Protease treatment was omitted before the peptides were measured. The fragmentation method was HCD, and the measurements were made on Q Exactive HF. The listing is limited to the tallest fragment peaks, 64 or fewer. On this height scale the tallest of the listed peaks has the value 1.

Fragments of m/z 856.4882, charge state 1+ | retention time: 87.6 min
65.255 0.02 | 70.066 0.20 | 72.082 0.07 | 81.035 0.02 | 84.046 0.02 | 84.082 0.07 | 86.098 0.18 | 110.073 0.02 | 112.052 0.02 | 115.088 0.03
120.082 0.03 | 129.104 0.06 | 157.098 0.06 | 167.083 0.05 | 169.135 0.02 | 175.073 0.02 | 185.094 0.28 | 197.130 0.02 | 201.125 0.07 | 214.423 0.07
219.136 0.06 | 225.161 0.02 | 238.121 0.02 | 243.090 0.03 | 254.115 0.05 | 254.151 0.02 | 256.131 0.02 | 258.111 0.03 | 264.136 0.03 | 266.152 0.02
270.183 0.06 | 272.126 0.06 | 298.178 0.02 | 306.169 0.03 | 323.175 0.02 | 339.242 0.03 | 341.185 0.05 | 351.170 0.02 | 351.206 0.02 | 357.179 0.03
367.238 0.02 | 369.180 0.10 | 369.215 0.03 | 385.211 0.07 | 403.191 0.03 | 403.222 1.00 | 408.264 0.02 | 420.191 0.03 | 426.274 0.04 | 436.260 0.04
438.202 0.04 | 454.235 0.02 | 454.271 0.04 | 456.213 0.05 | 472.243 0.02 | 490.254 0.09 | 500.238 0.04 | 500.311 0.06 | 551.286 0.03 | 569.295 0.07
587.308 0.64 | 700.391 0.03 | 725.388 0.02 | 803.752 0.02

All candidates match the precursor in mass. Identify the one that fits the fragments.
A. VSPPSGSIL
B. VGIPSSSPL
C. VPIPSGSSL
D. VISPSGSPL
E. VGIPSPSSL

Choice E (VGIPSPSSL).

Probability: 0.85
Lower-ranked matches: VGLPSPSSL (0.15)
Interpreted peaks, assuming the first: 70.066 (imm(P)); 72.082 (imm(V)); 86.098 (imm(L/I)); 129.104 (a2); 157.098 (b2); 167.083 (int(PS-H2O)); 175.073 (int(SS)); 185.094 (int(PS)); 201.125 (y2-H2O); 219.136 (y2); 254.115 (int(SPS-H2O)); 270.183 (b3); 272.126 (int(SPS)); 298.178 (int(IPS)); 306.169 (y3); 339.242 (a4); 367.238 (b4); 369.180 (int(PSPS)); 385.211 (y4-H2O); 403.222 (y4); 426.274 (a5); 436.260 (b5-H2O); 454.271 (b5); 456.213 (int(PSPSS)); 472.243 (y5-H2O); 490.254 (y5); 569.295 (y6-H2O); 587.308 (y6); 700.391 (y7); 725.388 (b8)